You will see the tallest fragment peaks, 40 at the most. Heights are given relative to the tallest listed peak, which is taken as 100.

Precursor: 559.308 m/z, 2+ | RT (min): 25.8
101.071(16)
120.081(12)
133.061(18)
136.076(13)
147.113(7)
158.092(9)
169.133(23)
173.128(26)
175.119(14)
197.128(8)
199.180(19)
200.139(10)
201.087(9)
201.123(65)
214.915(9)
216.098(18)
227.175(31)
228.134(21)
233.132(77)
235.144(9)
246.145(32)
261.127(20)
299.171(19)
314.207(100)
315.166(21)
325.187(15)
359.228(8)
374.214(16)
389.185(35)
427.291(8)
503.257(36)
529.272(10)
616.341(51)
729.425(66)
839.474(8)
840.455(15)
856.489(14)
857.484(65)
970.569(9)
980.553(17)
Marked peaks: [(175.119, "y1"), (374.214, "y3"), (503.257, "y4"), (616.341, "y5"), (729.425, "y6"), (857.484, "y7"), (970.569, "y8"), (261.127, "b2"), (389.185, "b3"), (158.092, "y1-NH3"), (839.474, "y7-H2O"), (840.455, "y7-NH3"), (197.128, "b2-CH4SO"), (325.187, "b3-CH4SO"), (233.132, "a2"), (199.180, "LL-CO internal"), (227.175, "LL internal"), (101.071, "immonium Q")]
Top hit: M[Oxidation]LQLLEQAR
How sure: 0.99
Modified residues: oxidation on M1; Backbone bonds with an ion: 7 of 8; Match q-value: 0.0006; Neutral mass: 1116.601 Da; Order not shown by the fragments: Q7-A8

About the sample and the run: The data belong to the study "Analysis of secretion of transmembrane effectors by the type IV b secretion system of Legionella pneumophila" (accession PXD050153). Species: Legionella pneumophila. The proteins had been digested by trypsin. Fragment spectra were generated by HCD and measured on Q Exactive.